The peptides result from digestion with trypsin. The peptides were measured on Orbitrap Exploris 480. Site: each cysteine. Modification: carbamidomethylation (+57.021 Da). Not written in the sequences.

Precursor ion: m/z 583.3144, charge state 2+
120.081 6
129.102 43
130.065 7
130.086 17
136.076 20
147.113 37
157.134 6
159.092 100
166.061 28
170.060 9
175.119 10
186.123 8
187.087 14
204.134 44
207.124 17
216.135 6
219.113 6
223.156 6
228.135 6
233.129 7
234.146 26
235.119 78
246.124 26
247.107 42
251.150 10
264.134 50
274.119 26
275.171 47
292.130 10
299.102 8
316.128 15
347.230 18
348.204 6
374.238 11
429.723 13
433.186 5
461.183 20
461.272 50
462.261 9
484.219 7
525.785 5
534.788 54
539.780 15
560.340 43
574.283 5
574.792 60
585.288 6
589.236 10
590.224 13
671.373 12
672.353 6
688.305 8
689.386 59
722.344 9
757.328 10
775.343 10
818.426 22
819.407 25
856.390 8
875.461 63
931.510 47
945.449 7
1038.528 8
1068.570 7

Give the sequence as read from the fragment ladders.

Precursor record: m/z 583.3144 | charge 2+ | neutral mass 1164.614 Da.

With water plus a proton (19.018) as the starting point, the y ladder from the C-terminus reads:
y1 147.113: +128.095 = K
y2 234.146: +87.033 = S
y3 347.230: +113.084 = L/I
y4 462.261: +115.031 = D
y6 689.386: +227.125 = a gap consistent with A + R, or L/I + N, or Q + V
y7 818.426: +129.040 = E
y8 931.510: +113.084 = L/I
y9 1068.570: +137.060 = H
The whole peptide (MH+) lies 97.05 above the last y ion, matching P

Stepping through the b ions from the N-terminus, beginning from a proton (1.007):
b2 235.119: +234.112 = a gap consistent with A + Y, or F + S, or H + P
b3 348.204: +113.085 = L/I
b? 819.407: +471.203 = a gap that this step does not resolve
MH+ less water exceeds the last b ion by 328.20, corresponding to a gap that this step does not resolve

Putting the steps together: PHLE<227.125>DLSK. This is not a full sequence. Read L as L or I.

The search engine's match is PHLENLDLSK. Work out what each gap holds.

227.125 Da is NL, whose residues add up to 227.127.
Total: 1164.614 Da calculated, 1164.614 Da from the precursor.

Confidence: 99%
Fragment matches:
147.113 y1
234.146 y2
347.230 y3
462.261 y4
689.386 y6
818.426 y7
931.510 y8
1068.570 y9
534.788 y9^2
235.119 b2
348.204 b3
819.407 b7
129.102 y1-H2O
130.086 y1-NH3
216.135 y2-H2O
671.373 y6-H2O
672.353 y6-NH3
525.785 y9-H2O^2
207.124 a2